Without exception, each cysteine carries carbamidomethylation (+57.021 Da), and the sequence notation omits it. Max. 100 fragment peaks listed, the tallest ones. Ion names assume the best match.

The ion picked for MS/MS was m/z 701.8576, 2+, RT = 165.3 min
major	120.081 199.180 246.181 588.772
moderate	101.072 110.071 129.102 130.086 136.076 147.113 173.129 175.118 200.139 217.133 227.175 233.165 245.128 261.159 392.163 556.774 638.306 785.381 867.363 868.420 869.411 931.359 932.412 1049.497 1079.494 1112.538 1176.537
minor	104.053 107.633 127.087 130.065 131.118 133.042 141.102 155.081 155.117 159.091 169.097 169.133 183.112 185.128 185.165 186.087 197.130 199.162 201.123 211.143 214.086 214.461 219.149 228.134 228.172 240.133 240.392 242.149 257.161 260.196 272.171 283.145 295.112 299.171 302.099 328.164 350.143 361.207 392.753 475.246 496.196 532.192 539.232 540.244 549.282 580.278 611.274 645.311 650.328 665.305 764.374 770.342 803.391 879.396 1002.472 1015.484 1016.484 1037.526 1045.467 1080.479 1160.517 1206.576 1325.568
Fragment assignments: {"588.772": "y9 2+", "199.180": "a2", "246.181": "y2", "120.081": "imm. F", "217.133": "int. PF-CO", "147.113": "y1", "129.102": "y1-H2O", "785.381": "y6", "932.412": "y7", "245.128": "int. PF", "392.163": "int. PFM[Oxidation]", "1176.537": "y9", "227.175": "b2", "556.774": "y9-CH4SO 2+", "1112.538": "y9-CH4SO", "868.420": "y7-CH4SO", "130.086": "y1-NH3", "136.076": "imm. Y", "1079.494": "y8", "638.306": "y5", "475.246": "y4", "1016.484": "y8-CH4SO 13C", "228.172": "y2-H2O", "1015.484": "y8-CH4SO", "645.311": "y10 2+", "540.244": "y8 2+", "539.232": "int. PFM[Oxidation]F", "295.112": "int. FM[Oxidation]", "104.053": "imm. M", "361.207": "y3", "211.143": "int. LP"}
Best match: ILPFM[Oxidation]FYNDVK
P(correct): 99%
Share of listed intensity explained: 71%
Bonds covered: 10 of 10
Protein match: Structural maintenance of chromosomes flexible hinge domain-containing protein 1 (SMCHD1, A6NHR9)
Protein positions: 1608-1618
Species: Homo sapiens

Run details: The biological source of the sample is Homo sapiens. Conditions of this sample: strain: LoVo. Acquired with HCD fragmentation.